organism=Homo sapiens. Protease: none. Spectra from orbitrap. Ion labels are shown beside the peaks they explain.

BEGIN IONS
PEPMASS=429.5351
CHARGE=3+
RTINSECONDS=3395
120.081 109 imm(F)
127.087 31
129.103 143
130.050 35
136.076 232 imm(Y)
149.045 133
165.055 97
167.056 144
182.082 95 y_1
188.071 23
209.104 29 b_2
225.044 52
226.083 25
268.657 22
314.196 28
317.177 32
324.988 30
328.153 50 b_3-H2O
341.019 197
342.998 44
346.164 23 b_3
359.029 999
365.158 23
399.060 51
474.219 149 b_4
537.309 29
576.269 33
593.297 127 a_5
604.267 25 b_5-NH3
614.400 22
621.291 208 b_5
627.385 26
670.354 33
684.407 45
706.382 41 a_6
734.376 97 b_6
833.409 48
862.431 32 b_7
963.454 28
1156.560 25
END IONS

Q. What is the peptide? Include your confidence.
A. HAHQFLQNEY
Confidence in the match: very strong, 99%

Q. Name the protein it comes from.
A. DNA damage-binding protein 1 (DDB1, Q16531), residues 803 to 812.

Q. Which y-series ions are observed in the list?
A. y1.

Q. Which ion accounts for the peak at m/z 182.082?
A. Assignment for m/z 182.082: y_1, i.e. the last residue (Y), charge 1+.